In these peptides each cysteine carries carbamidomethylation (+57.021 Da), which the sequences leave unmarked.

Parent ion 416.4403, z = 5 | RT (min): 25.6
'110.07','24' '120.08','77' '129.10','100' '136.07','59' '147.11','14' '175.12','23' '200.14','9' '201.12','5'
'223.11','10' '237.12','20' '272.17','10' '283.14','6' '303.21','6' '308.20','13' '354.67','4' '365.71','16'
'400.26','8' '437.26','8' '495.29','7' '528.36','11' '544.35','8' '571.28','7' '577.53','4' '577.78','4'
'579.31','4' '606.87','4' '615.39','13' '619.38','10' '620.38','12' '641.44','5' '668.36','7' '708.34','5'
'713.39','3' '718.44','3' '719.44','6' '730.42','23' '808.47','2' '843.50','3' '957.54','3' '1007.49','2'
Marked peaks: 175.12: y1 +R | 272.17: y2 +P | 400.26: y3 +K | 528.36: y4 +K | 641.44: y5 +L | 606.87: y10(2+) | 437.26: y11(3+) +P | 110.07: imm. H | 120.08: imm. F
Ranked matches:
1. TFNIRHPEELSLLKKPR 90%
Modified residues: none; Theoretical neutral mass: 2077.1796 Da; Matched intensity: 30%; Bonds covered: 7 of 16; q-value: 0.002; Protein: Fermitin family homolog 2 (FERMT2, Q96AC1); Residues: 129-145; Precursor neutral mass: 2077.165 Da; Residues the ladder does not order: T1-H6, E8-L12

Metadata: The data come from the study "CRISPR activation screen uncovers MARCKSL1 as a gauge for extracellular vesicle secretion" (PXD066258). The origin of the sample is Homo sapiens. Digestion protease: trypsin. Fragmentation | HCD.